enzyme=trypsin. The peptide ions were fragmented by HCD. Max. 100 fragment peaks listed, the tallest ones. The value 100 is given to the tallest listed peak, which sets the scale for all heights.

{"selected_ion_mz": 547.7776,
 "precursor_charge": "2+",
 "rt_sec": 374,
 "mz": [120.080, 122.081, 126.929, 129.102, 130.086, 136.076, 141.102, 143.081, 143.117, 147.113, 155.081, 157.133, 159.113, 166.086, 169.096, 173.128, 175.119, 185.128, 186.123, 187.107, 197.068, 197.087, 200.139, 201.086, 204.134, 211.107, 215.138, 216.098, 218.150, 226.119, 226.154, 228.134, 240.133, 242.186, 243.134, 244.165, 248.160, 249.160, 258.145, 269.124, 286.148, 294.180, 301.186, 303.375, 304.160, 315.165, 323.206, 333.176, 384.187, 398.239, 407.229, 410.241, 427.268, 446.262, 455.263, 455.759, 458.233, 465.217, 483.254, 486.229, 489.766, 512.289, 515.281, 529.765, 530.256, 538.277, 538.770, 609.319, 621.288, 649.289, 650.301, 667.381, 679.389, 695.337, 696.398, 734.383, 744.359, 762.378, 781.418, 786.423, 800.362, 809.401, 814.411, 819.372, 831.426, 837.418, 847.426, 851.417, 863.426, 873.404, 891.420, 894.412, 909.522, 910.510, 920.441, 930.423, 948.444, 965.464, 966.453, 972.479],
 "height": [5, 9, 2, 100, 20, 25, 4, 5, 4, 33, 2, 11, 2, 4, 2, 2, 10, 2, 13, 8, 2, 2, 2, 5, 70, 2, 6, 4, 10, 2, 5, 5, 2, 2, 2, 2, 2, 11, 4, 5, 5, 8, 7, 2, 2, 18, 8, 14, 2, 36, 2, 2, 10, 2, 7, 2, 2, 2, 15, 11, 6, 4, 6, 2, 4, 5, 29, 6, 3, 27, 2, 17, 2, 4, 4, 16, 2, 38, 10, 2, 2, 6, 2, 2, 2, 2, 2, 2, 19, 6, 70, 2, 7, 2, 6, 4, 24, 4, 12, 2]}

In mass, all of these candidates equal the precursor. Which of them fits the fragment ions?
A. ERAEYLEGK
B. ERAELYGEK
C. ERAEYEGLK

Select A (ERAEYLEGK).

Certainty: 0.99
Peaks accounted for:
ion	m/z
y1-H2O	129.10
y2	204.13
b7	891.42
b6	762.38
y1	147.11
precursor-H2O++	538.77
b5	649.29
imm(Y)	136.08
b8	948.44
y1-NH3	130.09
a7	863.43
y3-H2O	315.17
a6	734.38
y8++	483.25
y3	333.18
y2-H2O	186.12
b4	486.23
y2-NH3	187.11
b7-H2O	873.40
a8	920.44
y7	809.40
y5	609.32
int LE-CO	215.14
b2-NH3	269.12
int AE	201.09
b2	286.15
b8-H2O	930.42
y4	446.26
int LE	243.13
a4	458.23
b6-H2O	744.36